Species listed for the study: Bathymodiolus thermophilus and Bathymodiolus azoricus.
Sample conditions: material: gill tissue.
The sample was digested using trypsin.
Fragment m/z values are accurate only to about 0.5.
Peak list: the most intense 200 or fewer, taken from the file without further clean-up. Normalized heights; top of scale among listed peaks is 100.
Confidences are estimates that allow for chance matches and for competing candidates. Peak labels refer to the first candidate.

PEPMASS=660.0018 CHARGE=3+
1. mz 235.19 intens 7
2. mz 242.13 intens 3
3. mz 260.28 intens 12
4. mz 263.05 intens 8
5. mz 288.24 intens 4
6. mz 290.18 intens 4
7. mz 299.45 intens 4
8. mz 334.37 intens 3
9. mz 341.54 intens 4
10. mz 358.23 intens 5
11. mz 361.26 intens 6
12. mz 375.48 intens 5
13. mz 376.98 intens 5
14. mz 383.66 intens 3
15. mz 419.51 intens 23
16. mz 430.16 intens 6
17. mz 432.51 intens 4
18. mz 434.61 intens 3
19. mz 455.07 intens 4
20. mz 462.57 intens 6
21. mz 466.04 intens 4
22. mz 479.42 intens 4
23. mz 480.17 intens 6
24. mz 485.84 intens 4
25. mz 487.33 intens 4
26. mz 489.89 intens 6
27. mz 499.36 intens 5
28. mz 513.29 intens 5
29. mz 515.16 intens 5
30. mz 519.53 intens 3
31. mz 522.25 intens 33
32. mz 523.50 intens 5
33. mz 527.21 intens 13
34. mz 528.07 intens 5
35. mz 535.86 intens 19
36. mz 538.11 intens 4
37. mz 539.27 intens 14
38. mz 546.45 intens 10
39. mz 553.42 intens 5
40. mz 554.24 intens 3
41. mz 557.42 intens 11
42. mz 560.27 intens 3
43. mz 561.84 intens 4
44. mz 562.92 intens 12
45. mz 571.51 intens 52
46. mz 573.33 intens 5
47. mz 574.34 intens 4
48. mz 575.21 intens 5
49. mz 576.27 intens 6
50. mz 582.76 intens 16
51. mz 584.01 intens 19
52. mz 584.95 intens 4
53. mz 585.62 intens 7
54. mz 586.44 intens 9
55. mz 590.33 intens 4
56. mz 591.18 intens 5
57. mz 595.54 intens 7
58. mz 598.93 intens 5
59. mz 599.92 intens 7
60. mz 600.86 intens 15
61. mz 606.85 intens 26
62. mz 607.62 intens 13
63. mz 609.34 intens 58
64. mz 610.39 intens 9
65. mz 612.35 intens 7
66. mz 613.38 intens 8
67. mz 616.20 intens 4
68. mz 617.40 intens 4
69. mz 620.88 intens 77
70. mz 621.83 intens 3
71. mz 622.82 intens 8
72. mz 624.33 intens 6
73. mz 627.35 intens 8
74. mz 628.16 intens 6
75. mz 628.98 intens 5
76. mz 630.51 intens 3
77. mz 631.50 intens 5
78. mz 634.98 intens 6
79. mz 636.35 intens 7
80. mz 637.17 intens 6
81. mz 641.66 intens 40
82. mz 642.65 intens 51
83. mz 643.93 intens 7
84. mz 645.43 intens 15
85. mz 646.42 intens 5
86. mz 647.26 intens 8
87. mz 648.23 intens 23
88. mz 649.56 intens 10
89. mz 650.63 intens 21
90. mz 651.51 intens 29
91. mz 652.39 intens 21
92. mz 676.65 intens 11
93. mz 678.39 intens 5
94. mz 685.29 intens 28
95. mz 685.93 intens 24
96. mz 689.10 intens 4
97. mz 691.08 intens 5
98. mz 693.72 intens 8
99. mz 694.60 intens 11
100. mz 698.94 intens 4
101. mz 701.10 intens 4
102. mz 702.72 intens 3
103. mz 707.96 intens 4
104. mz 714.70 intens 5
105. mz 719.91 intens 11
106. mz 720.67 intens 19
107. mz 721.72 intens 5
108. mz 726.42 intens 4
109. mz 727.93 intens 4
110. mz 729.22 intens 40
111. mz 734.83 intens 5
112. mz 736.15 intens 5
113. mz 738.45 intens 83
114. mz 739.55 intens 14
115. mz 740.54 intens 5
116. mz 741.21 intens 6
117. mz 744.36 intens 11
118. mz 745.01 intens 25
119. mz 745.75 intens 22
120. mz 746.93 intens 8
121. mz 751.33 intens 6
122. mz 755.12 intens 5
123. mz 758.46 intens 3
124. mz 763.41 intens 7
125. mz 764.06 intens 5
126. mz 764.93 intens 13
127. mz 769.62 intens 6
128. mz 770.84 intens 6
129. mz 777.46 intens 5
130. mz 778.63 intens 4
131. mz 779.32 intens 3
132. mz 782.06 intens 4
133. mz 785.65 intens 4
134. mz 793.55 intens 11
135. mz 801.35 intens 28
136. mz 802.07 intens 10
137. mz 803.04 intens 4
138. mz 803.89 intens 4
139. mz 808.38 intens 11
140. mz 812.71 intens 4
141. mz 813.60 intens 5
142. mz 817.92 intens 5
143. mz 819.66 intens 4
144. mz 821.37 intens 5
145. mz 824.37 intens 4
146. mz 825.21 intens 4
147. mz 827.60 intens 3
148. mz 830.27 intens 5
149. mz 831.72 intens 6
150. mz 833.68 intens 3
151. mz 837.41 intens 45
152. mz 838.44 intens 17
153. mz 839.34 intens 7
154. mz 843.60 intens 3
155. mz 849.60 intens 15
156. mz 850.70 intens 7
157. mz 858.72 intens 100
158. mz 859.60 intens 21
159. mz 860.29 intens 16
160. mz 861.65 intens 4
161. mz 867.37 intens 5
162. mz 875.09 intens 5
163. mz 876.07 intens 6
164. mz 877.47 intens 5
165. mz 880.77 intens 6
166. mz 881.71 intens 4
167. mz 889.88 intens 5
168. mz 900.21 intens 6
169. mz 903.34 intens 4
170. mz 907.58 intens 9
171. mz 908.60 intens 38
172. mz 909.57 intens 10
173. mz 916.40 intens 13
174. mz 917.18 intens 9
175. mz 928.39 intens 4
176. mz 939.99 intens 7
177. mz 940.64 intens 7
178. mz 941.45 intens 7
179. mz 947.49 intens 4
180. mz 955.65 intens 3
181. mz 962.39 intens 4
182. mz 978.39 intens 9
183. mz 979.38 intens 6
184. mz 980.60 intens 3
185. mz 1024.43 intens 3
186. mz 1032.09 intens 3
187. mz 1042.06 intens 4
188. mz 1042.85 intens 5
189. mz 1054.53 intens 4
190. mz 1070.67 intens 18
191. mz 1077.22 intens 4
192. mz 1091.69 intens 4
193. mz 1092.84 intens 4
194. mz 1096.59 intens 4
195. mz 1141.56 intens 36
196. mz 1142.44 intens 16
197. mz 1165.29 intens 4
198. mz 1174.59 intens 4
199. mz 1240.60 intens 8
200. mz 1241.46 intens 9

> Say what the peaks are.
y2 (260.28); y4 (522.25); y5 (609.34); y6 (738.45); y7 (837.41); y8 (908.60); y12++ (745.01); y13++ (801.35); y14++ (858.72); b2 (263.05); b8 (1070.67); b8++ (535.86); b9 (1141.56); b9++ (571.51); b10 (1240.60); b10++ (620.88); b11++ (685.29); b12++ (729.22); b15++ (916.40); y14-H2O++ (849.60); b12-H2O++ (719.91); b13-H2O++ (793.55); b15-H2O++ (907.58); a2 (235.19); y5 isotope (610.39); y6 isotope (739.55); y7 isotope (838.44); y8 isotope (909.57); b9 isotope (1142.44)

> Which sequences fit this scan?
1. VYNLWHWAAVESFDIK, high, 99%

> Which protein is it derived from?
Cytochrome c oxidase subunit 2 (cox2, A0A516EZF2, Bathymodiolus thermophilus), residues 217 to 232; it is shared, with other genes numbering 1.

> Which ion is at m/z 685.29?
m/z 685.29, ion b11++, the first 11 residues (VYNLWHWAAVE), charge 2+.

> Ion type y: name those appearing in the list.
y2, y4, y5, y6, y7, y8, y12, y13 and y14.